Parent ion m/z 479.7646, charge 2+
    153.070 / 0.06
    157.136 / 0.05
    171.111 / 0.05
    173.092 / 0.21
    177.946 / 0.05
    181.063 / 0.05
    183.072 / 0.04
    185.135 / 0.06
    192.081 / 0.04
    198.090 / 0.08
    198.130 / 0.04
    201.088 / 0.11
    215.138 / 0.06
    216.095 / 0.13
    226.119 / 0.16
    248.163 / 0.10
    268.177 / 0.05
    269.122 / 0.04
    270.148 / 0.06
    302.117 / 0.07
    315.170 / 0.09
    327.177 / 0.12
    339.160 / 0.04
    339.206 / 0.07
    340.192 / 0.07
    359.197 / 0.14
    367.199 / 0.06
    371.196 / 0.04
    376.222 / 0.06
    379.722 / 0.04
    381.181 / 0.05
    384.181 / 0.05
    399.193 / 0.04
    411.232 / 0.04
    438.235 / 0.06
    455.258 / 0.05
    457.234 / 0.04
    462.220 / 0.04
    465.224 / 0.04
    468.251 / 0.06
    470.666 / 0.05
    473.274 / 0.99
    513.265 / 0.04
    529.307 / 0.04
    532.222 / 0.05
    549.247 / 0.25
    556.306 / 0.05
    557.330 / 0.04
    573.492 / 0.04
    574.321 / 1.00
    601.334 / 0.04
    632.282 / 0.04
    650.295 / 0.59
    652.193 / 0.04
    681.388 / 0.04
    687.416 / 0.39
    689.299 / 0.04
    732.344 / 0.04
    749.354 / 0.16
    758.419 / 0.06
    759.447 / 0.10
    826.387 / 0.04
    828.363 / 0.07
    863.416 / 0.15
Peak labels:
m/z 248.163: y2
m/z 376.222: y3
m/z 473.274: y4
m/z 574.321: y5
m/z 687.416: y6
m/z 379.722: y7(2+)
m/z 201.088: b2
m/z 359.197: y3-NH3
m/z 455.258: y4-H2O
m/z 556.306: y5-H2O
m/z 367.199: b4-H2O
m/z 468.251: b5-H2O
m/z 173.092: a2
m/z 215.138: internal IT
m/z 226.119: internal PQ
Candidate: EAAITPQTK - firm
Modified residues: none
Error: +1.6 ppm
Bond coverage: 6 of 8
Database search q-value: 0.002
Cleavage: one end was not made by the enzyme
Order not shown by the fragments: E1-A2, T8-K9

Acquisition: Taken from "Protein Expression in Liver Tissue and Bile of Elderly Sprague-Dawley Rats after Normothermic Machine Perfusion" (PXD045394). Organism(s): Rattus norvegicus. Sample details: strain: Sprague-Dawley; material: liver tissue. The protease here was trypsin. The instrument used was impact II.